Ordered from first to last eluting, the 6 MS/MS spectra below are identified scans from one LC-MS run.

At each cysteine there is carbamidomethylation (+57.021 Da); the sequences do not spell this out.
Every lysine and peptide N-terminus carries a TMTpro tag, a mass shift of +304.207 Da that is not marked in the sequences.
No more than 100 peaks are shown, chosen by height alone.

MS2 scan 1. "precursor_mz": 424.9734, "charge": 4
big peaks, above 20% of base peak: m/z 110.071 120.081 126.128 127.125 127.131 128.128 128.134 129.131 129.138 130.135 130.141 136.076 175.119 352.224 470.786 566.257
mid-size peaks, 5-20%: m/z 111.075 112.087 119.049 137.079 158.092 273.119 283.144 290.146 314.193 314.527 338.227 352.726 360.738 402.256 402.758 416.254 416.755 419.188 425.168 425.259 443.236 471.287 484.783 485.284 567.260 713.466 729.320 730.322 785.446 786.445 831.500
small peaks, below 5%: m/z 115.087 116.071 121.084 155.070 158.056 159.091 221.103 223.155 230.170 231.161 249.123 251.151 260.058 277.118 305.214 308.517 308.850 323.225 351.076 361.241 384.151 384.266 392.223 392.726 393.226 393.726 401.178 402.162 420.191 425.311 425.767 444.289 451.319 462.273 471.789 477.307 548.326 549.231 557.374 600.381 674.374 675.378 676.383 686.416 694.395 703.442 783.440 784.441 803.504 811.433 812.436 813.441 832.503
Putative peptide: RIEQHYFEDR
Assignment confidence: near certain
Modified residues: only the fixed ones
Calculated mass: 1695.8654 Da
Matched intensity: 72%
Cleavages seen: 8 of 9
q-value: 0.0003
Explained peaks: 110.071: Imm-H, 111.075: Imm-H M+1, 112.087: Imm-R-NH3, 120.081: Imm-F, 121.084: Imm-F M+1, 126.128: tag reporter, 127.125: tag reporter, 127.131: tag reporter, 128.128: tag reporter, 128.134: tag reporter, 129.131: tag reporter, 129.138: tag reporter, 130.135: tag reporter, 130.141: tag reporter, 136.076: Imm-Y, 137.079: Imm-Y M+1, 158.092: y1-NH3, 175.119: y1, 231.161: b1^2, 249.123: internal FE-CO, 273.119: y2-NH3, 277.118: internal FE, 290.146: y2, 305.214: intact tag, 352.224: b3^2, 352.726: b3^2 M+1, 401.178: y3-H2O, 402.162: y3-NH3, 416.254: b4^2, 416.755: b4^2 M+1, 419.188: y3, 420.191: y3 M+1, 484.783: b5^2, 485.284: b5^2 M+1, 549.231: y4-NH3, 557.374: b2-NH3, 566.257: y4, 567.260: y4 M+1, 686.416: b3-NH3, 703.442: b3, 729.320: y5, 730.322: y5 M+1, 803.504: a4, 831.500: b4, 832.503: b4 M+1

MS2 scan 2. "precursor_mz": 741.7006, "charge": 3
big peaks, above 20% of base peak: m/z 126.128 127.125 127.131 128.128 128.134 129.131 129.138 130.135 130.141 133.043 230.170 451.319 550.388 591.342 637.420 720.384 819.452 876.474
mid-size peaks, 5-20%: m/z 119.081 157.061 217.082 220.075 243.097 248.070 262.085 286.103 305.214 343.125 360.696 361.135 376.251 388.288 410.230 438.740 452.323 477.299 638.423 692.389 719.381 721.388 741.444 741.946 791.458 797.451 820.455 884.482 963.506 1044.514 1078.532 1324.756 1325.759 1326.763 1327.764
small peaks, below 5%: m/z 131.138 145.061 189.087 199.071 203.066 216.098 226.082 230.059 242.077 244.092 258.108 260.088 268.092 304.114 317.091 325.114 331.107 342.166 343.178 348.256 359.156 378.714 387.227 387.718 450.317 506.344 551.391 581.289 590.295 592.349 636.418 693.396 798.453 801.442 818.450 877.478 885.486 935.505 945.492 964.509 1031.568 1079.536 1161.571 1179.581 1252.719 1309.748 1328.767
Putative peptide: ATNEVGSDTCSCSVK
Assignment confidence: near certain
Modified residues: only the fixed ones
Calculated mass: 2222.0804 Da
Matched intensity: 84%
Cleavages seen: 14 of 14
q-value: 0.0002
Explained peaks: 126.128: tag reporter, 127.125: tag reporter, 127.131: tag reporter, 128.128: tag reporter, 128.134: tag reporter, 129.131: tag reporter, 129.138: tag reporter, 130.135: tag reporter, 130.141: tag reporter, 131.138: tag reporter, 133.043: Imm-C(cam), 145.061: internal GS, 189.087: internal DT-CO, 199.071: internal DT-H2O, 203.066: internal SD, 216.098: internal TN, 217.082: internal DT, 220.075: internal CS-CO, 226.082: internal NE-H2O, 230.059: internal CS-H2O, 242.077: internal GSD-H2O, 244.092: internal NE, 248.070: internal CS, 260.088: internal GSD, 262.085: internal TC, 286.103: internal SDT-H2O, 304.114: internal SDT, 305.214: intact tag, 348.256: a1, 359.156: internal VGSD, 361.135: internal GSDT, 376.251: b1, 451.319: y1, 452.323: y1 M+1, 477.299: b2, 550.388: y2, 551.391: y2 M+1, 591.342: b3, 592.349: b3 M+1, 637.420: y3, 638.423: y3 M+1, 692.389: a4, 693.396: a4 M+1, 720.384: b4, 721.388: b4 M+1, 791.458: a5, 797.451: y4, 798.453: y4 M+1, 801.442: b5-H2O, 819.452: b5, 820.455: b5 M+1, 876.474: b6, 877.478: b6 M+1, 884.482: y5, 885.486: y5 M+1, 935.505: a7, 945.492: b7-H2O, 963.506: b7, 964.509: b7 M+1, 1044.514: y6, 1078.532: b8, 1079.536: b8 M+1, 1161.571: b9-H2O, 1179.581: b9

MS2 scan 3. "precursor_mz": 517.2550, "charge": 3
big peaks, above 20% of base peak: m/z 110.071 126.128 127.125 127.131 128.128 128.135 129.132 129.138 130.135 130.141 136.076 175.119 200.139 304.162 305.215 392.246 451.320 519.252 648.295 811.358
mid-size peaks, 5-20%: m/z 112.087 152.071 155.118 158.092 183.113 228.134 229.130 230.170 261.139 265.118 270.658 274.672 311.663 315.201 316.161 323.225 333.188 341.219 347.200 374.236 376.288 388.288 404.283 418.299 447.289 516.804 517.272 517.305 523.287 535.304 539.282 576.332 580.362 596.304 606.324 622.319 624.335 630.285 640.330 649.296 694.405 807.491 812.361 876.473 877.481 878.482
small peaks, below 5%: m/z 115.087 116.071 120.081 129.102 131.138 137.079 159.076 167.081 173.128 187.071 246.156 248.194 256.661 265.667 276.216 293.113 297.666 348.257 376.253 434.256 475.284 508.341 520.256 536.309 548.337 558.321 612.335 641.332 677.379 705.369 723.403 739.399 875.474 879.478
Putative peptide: SM(ox)TVYEGESAR
Assignment confidence: near certain
Modified residues: oxidation on M2
Calculated mass: 1548.7415 Da
Matched intensity: 70%
Cleavages seen: 9 of 10
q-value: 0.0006
Explained peaks: 112.087: Imm-R-NH3, 126.128: tag reporter, 127.125: tag reporter, 127.131: tag reporter, 128.128: tag reporter, 128.135: tag reporter, 129.132: tag reporter, 129.138: tag reporter, 130.135: tag reporter, 130.141: tag reporter, 131.138: tag reporter, 136.076: Imm-Y, 137.079: Imm-Y M+1, 158.092: y1-NH3, 175.119: y1, 229.130: y2-NH3, 246.156: y2, 305.215: intact tag, 316.161: y3-NH3, 333.188: y3, 392.246: b1, 475.284: b2-CH4SO, 519.252: y5, 520.256: y5 M+1, 539.282: b2, 576.332: b3-CH4SO, 612.335: a3, 622.319: b3-H2O, 630.285: y6-H2O, 640.330: b3, 641.332: b3 M+1, 648.295: y6, 649.296: y6 M+1, 739.399: b4, 811.358: y7, 812.361: y7 M+1

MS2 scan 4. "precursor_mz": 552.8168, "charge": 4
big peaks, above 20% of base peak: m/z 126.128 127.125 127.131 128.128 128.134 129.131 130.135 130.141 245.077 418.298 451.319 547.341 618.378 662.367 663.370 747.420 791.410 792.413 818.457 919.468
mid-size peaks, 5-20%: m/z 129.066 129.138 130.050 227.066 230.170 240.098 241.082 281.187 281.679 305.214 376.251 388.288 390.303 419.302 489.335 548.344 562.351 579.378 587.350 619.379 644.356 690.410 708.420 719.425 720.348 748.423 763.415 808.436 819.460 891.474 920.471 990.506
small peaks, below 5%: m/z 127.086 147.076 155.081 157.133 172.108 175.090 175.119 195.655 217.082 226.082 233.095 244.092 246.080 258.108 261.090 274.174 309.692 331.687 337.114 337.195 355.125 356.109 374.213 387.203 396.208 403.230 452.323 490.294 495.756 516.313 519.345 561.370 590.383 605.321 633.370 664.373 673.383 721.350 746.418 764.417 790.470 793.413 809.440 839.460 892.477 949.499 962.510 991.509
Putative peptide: ANDDLKENIAIVER
Assignment confidence: very likely
Modified residues: only the fixed ones
Calculated mass: 2207.2407 Da
Matched intensity: 27%
Cleavages seen: 9 of 13
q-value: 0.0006
Explained peaks: 126.128: tag reporter, 127.125: tag reporter, 127.131: tag reporter, 128.128: tag reporter, 128.134: tag reporter, 129.131: tag reporter, 129.138: tag reporter, 130.135: tag reporter, 130.141: tag reporter, 175.119: y1, 305.214: intact tag, 376.251: b1, 403.230: y3, 490.294: b2, 516.313: y4, 587.350: y5, 605.321: b3, 633.370: b6^2, 720.348: b4, 721.350: b4 M+1
Likely interfering peptide: ALEEAMEQK, 3+, precursor 552.98. Ions: 451.319: y1, 489.335: b2, 579.378: y2, 618.378: b3, 708.420: y3, 747.420: b4, 818.457: b5, 839.460: y4, 949.499: b6

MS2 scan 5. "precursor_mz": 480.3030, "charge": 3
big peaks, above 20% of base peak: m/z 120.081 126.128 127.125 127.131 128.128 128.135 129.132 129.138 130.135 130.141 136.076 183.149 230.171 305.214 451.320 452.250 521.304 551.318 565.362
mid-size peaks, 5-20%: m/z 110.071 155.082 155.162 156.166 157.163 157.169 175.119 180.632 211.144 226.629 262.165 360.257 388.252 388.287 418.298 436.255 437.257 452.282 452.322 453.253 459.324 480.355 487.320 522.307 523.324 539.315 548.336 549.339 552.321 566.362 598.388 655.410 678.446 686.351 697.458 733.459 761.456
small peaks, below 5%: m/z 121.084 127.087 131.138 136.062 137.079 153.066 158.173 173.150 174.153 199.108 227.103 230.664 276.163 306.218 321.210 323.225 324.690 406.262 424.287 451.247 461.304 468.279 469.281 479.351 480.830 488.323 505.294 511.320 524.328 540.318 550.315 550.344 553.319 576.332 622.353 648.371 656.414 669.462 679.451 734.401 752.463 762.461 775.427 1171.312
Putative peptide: M(ox)VPLLNK
Assignment confidence: near certain
Modified residues: oxidation on M1
Calculated mass: 1437.8875 Da
Matched intensity: 70%
Cleavages seen: 6 of 6
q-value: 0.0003
Explained peaks: 126.128: tag reporter, 127.125: tag reporter, 127.131: tag reporter, 128.128: tag reporter, 128.135: tag reporter, 129.132: tag reporter, 129.138: tag reporter, 130.135: tag reporter, 130.141: tag reporter, 131.138: tag reporter, 305.214: intact tag, 306.218: intact tag M+1, 451.320: y1, 452.250: b1, 452.322: y1 M+1, 453.253: b1 M+1, 487.320: b2-CH4SO, 488.323: b2-CH4SO M+1, 523.324: a2, 524.328: a2 M+1, 548.336: y2-NH3, 551.318: b2, 552.321: b2 M+1, 565.362: y2, 566.362: y2 M+1, 648.371: b3, 678.446: y3, 679.451: y3 M+1, 697.458: b4-CH4SO, 733.459: a4, 761.456: b4, 762.461: b4 M+1

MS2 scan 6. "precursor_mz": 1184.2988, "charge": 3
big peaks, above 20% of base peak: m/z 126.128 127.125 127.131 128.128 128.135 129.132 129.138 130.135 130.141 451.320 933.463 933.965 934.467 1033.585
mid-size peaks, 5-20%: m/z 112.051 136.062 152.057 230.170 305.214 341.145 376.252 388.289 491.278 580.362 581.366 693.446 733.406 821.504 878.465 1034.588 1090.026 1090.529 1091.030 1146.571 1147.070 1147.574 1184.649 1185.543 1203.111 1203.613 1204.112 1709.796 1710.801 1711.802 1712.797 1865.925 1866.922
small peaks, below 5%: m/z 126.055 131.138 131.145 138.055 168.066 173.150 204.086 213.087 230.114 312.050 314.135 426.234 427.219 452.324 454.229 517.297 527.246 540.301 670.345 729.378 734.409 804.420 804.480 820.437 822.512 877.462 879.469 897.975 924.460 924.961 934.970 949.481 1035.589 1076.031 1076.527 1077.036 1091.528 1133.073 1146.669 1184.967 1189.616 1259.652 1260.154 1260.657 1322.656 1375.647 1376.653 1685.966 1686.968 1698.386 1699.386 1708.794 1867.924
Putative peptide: ADLESESFRPNLSDPSELLLPDQIEK
Assignment confidence: near certain
Modified residues: only the fixed ones
Calculated mass: 3549.8700 Da
Matched intensity: 87%
Cleavages seen: 15 of 25
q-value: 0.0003
Explained peaks: 126.128: tag reporter, 127.125: tag reporter, 127.131: tag reporter, 128.128: tag reporter, 128.135: tag reporter, 129.132: tag reporter, 129.138: tag reporter, 130.135: tag reporter, 130.141: tag reporter, 131.138: tag reporter, 131.145: tag reporter, 213.087: internal DP, 305.214: intact tag, 314.135: internal PSE, 341.145: internal PDQ, 376.252: b1, 427.219: internal PSEL, 451.320: y1, 452.324: y1 M+1, 454.229: internal LPDQ, 491.278: b2, 517.297: y6^2, 527.246: internal PNLSD, 540.301: internal PSELL, 580.362: y2, 581.366: y2 M+1, 670.345: b9^2, 693.446: y3, 733.406: b4, 734.409: b4 M+1, 804.480: y4-NH3, 820.437: b5, 821.504: y4, 822.512: y4 M+1, 924.460: b14-H2O^2, 924.961: b14-H2O^2 M+1, 933.463: b14^2, 933.965: b14^2 M+1, 934.467: b14^2 M+2, 934.970: b14^2 M+3, 949.481: b6, 1033.585: y6, 1034.588: y6 M+1, 1035.589: y6 M+2, 1090.026: b17^2, 1090.529: b17^2 M+1, 1091.030: b17^2 M+2, 1091.528: b17^2 M+3, 1146.571: b18^2, 1146.669: y7, 1147.070: b18^2 M+1, 1147.574: b18^2 M+2, 1203.111: b19^2, 1203.613: b19^2 M+1, 1204.112: b19^2 M+2, 1259.652: b20^2, 1260.154: b20^2 M+1, 1260.657: b20^2 M+2, 1322.656: b9-NH3, 1685.966: y12, 1686.968: y12 M+1, 1865.925: b14, 1866.922: b14 M+1, 1867.924: b14 M+2

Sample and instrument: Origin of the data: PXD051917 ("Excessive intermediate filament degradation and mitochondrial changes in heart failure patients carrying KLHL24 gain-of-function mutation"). The sample is from Homo sapiens. The digestion used trypsin. For these measurements the instrument was Orbitrap Exploris 480 and fragmentation was done by HCD.